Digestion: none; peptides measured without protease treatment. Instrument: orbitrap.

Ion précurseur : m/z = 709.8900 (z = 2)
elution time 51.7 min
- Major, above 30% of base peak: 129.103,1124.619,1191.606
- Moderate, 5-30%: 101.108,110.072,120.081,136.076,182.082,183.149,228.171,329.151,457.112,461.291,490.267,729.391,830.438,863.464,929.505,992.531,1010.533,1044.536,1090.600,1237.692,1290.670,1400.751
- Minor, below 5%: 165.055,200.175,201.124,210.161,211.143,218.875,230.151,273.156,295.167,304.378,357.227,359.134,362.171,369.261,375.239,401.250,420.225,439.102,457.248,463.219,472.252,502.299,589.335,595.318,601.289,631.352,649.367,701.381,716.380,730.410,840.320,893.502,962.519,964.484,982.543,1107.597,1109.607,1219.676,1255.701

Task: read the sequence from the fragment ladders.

The precursor m/z of 709.8900 at charge 2+ translates to a neutral mass of 1417.765 Da.

The y ladder begins at 19.018 (water plus a proton) and is read from the C-terminus:
y1 182.082: +163.064 = Y
y2 329.151: +147.069 = F
y3 457.248: +128.097 = K
y5 601.289: +144.041 = a mass that would fit G + S
y6 729.391: +128.102 = K
y7 830.438: +101.047 = T
y8 929.505: +99.067 = V
y9 1044.536: +115.031 = D
y10 1191.606: +147.070 = F
y11 1290.670: +99.064 = V
Delta (MH+ - last y): 128.10 = K

Here is the b series, read from the N-terminus and starting from a proton (1.007):
b2 228.171: +227.164 = a mass that would fit K + V
b3 375.239: +147.068 = F
b4 490.267: +115.028 = D
b5 589.335: +99.068 = V
b? 962.519: +373.184 = a gap, left open
b? 1237.692: +275.173 = a mass that would fit F + K
From the last b ion to the whole peptide (MH+, less water): 163.07 = Y

So far the sequence reads KVFDVTK[gap 144.041]KFY, with masses in place of the unread parts.

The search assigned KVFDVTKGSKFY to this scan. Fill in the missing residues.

144.041 = GS (calculated 144.053)
Whole peptide: calculated 1417.761 Da, measured 1417.765.

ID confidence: 99%
Ion assignments:
- 101.108: a1+
- 120.081: imm. F
- 136.076: imm. Y
- 182.082: y1+
- 200.175: a2+
- 210.161: b2-H2O+
- 211.143: b2-NH3+
- 228.171: b2+
- 273.156: internal KGS
- 329.151: y2+
- 357.227: b3-H2O+
- 362.171: internal VFD
- 375.239: b3+
- 401.250: internal KGSK
- 420.225: internal GSKF
- 457.248: y3+
- 463.219: internal FDVT
- 472.252: b4-H2O+
- 490.267: b4+
- 589.335: b5+
- 601.289: y5+
- 701.381: p-NH3++
- 729.391: y6+
- 830.438: y7+
- 929.505: y8+
- 962.519: b9+
- 1044.536: y9+
- 1191.606: y10+
- 1219.676: b11-H2O+
- 1237.692: b11+
- 1290.670: y11+